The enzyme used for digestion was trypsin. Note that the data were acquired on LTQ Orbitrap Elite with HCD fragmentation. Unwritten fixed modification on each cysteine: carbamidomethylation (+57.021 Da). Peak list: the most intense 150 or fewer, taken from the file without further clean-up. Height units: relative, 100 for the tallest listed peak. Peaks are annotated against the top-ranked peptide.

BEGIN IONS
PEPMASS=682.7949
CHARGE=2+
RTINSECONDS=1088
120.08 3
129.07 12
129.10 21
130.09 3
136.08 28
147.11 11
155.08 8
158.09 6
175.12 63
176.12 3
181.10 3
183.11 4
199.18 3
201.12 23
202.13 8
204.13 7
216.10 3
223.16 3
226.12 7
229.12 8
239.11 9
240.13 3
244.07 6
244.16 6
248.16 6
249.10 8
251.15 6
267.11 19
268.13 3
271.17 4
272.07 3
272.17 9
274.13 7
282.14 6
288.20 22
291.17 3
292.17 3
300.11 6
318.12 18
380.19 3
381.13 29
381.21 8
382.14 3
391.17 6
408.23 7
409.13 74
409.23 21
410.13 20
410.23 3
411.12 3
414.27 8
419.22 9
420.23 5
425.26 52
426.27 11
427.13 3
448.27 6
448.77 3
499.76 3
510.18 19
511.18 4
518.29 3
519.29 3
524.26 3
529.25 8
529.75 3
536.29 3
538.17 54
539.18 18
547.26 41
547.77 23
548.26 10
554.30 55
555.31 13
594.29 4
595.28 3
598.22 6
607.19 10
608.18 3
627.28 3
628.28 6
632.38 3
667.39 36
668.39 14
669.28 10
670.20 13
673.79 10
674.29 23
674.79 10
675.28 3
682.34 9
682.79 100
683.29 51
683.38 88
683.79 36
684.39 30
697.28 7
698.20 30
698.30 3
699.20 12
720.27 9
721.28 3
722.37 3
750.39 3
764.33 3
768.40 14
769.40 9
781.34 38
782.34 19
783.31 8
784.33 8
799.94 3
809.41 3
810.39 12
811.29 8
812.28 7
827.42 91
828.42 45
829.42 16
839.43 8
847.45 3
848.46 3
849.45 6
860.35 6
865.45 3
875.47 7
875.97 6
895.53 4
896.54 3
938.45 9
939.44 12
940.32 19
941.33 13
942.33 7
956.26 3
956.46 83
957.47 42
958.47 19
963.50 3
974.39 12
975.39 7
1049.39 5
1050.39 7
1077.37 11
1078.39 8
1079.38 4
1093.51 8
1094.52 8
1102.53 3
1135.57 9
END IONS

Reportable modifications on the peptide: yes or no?
Yes, this peptide carries cyclisation to pyroglutamate on the N-terminus.

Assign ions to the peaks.
175.12 y1 +R, 288.20 y2 +I, 425.26 y3 +H, 554.30 y4 +E, 667.39 y5 +I, 827.42 y6 +C, 956.46 y7 +E, 1093.51 y8 +H, 547.26 y8++, 627.28 y9++ +C, 272.07 b2 +[Gln->pyro-Glu]-QC, 409.13 b3 +H, 538.17 b4 +E, 698.20 b5 +C, 811.29 b6 +I, 940.32 b7 +E, 158.09 y1-NH3, 271.17 y2-NH3, 408.23 y3-NH3, 536.29 y4-H2O, 809.41 y6-H2O, 810.39 y6-NH3, 938.45 y7-H2O, 939.44 y7-NH3, 244.07 a2, 381.13 a3, 510.18 a4, 670.20 a5, 673.79 parent-H2O++, 674.29 parent-NH3++, 682.79 parent++, 223.16 int HI-CO, 239.11 int HE-CO, 249.10 int HE-H2O, 251.15 int HI, 267.11 int HE, 380.19 int IEH, 176.12 y1 isotope, 382.14 a3 isotope, 410.13 b3 isotope, 426.27 y3 isotope, 511.18 a4 isotope, 547.77 y8++ isotope, 548.26 y8++ 2nd isotope, 555.31 y4 isotope, 668.39 y5 isotope, 674.79 parent-NH3++ isotope, 675.28 parent-NH3++ 2nd isotope, 683.29 parent++ isotope, 683.79 parent++ 2nd isotope, 699.20 b5 isotope, 812.28 b6 isotope, 828.42 y6 isotope, 941.33 b7 isotope, 942.33 b7 2nd isotope, 957.47 y7 isotope, 958.47 y7 2nd isotope, 1094.52 y8 isotope

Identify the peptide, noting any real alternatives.
[Gln->pyro-Glu]-QCHECIEHIR
Conf.: 99%